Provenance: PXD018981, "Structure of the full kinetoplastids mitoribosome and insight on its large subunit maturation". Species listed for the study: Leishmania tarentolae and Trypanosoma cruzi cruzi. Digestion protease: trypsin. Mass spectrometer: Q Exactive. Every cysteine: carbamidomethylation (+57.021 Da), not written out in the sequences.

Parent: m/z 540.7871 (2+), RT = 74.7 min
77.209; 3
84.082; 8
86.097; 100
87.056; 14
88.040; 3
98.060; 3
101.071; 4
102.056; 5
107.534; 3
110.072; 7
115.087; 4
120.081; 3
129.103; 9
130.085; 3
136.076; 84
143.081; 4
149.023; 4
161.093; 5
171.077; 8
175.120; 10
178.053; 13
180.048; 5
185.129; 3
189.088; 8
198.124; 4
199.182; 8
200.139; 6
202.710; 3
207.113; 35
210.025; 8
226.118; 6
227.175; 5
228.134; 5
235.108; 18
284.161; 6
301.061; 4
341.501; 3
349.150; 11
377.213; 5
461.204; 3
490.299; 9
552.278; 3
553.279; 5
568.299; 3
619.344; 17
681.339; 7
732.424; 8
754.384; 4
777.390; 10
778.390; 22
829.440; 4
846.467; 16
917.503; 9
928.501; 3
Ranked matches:
* YANLELTTR (confident)
Mods: none
Formula: C47H77N13O16
Theoretical neutral mass: 1079.5611 Da
Precursor error: -1.4 ppm
Backbone bonds with an ion: 7 of 8
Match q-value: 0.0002
Protein match: Uncharacterized protein (LtaPh_3032700, A0A640KMK1)
Position in protein: 12-20
Taxon: Leishmania tarentolae
Observed mass: 1079.560 Da
Residues the ladder does not order: none
Identified fragments: 86.097 = imm. L/I, 87.056 = imm. N, 102.056 = imm. E, 136.076 = imm. Y, 175.120 = y1, 200.139 = NL-CO internal, 207.113 = a2, 228.134 = NL internal, 235.108 = b2, 349.150 = b3, 377.213 = y3, 490.299 = y4, 619.344 = y5, 732.424 = y6, 829.440 = y7-NH3, 846.467 = y7, 917.503 = y8